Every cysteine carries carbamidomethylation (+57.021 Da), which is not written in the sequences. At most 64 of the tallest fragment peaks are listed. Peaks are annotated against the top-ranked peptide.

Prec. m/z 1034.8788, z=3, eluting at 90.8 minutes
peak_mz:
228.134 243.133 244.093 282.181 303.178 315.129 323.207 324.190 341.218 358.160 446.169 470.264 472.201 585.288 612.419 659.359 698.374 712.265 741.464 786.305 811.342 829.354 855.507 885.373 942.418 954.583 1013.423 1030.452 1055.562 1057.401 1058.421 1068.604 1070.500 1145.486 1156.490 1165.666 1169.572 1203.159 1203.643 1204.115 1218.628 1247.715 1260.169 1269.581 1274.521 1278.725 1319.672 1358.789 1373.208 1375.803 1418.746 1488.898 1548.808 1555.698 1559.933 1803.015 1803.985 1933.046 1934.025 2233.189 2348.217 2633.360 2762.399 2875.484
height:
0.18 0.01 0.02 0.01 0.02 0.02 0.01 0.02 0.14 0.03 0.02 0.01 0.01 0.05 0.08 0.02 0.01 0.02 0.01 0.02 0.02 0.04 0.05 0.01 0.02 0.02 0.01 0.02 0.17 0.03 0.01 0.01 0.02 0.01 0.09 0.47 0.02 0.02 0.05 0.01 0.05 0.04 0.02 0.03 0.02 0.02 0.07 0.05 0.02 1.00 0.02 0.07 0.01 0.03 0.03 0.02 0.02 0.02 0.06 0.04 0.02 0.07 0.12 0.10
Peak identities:
228.13,b2
243.13,internal-IE
244.09,internal-NE
282.18,internal-AIP
315.13,internal-NEA
323.21,b3-H2O
324.19,b3-NH3
341.22,b3
358.16,internal-IED
446.17,internal-MNEA
470.26,b4
585.29,b5
612.42,y5
698.37,b6
741.46,y6
855.51,y7
954.58,y8
1068.60,y9
1070.50,b10
1165.67,y10
1169.57,b11
1358.79,y12-NH3
1373.21,y25-NH3^2
1375.80,y12
1488.90,y13
1559.93,y14
1803.02,y16
1934.03,y17
2233.19,y20
2348.22,y21
2633.36,y24
2762.40,y25
2875.48,y26
Suggested sequence: NLIEDLGDEAVMNEAIPLPNVNEPVLRK
Posterior probability: 0.99
Other contenders: none in contention
PTMs: none; Backbone bonds with an ion: 19 of 27; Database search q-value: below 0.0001; Order not shown by the fragments: N1-L2, E9-A10, N13-E14, P17-L18, P24-K28

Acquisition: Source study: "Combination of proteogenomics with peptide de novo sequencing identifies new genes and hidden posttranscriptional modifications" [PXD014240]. The sample originates from Sordaria macrospora. Sample details: strain: R19027 (wild type); genotype: wild type; genome: PRJNA391581; material: mycelium; time: 7 days; medium: BMM liquid medium; method: trypsin digestion, pH 8. The protein sample was treated with trypsin for digestion.